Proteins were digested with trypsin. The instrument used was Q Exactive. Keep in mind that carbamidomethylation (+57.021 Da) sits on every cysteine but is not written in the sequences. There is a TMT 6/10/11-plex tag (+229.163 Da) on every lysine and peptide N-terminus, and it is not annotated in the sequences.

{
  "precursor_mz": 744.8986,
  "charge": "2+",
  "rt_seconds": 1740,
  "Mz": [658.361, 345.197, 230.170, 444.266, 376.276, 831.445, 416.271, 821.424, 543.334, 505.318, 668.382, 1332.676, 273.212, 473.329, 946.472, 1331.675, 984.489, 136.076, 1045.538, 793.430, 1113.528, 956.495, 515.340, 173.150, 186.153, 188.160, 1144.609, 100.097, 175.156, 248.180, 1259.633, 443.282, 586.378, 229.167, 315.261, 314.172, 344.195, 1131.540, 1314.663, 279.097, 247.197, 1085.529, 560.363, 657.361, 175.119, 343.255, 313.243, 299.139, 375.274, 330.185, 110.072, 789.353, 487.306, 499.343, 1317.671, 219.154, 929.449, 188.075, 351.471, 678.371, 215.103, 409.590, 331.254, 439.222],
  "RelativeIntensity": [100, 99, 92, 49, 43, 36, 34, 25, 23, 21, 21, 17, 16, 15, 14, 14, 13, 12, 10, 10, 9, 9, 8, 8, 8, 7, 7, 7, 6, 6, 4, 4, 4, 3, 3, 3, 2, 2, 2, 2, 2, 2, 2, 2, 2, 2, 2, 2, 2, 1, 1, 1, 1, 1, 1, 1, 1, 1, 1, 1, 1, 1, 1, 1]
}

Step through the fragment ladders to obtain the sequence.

Precursor record: m/z 744.8986 | charge 2+ | neutral mass 1487.783 Da.

y ions, from the C-terminus, starting at water plus a proton (19.018):
y1 376.276: +357.258 = K(+229.16)
y2 505.318: +129.042 = E
y3 668.382: +163.064 = Y
y4 831.445: +163.063 = Y
y5 946.472: +115.027 = D
y6 1045.538: +99.066 = V
y7 1144.609: +99.071 = V
Difference between MH+ and the last y ion: 344.18 = D with the terminal +229.16

With a proton (1.007) as the starting point, the b ladder from the N-terminus reads:
b1 345.197: +344.190 = D with the terminal +229.16
b2 444.266: +99.069 = V
b3 543.334: +99.068 = V
b4 658.361: +115.027 = D
b5 821.424: +163.063 = Y
b6 984.489: +163.065 = Y
b7 1113.528: +129.039 = E
Delta mass, final b ion to full peptide (MH+ minus water): 357.25 = K(+229.16)

DVVDYYEK matches; calculated mass 1487.791 Da.

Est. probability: 0.99
Peak labels:
376.276	y1 +K
505.318	y2 +E
668.382	y3 +Y
831.445	y4 +Y
946.472	y5 +D
1045.538	y6 +V
1144.609	y7 +V
345.197	b1 +D
444.266	b2 +V
543.334	b3 +V
658.361	b4 +D
821.424	b5 +Y
984.489	b6 +Y
1113.528	b7 +E
487.306	y2-H2O
929.449	y5-NH3
416.271	a2
515.340	a3
793.430	a5
956.495	a6
1085.529	a7
215.103	internal VD
279.097	internal DY
314.172	internal VVD
136.076	imm(Y)
230.170	intact tag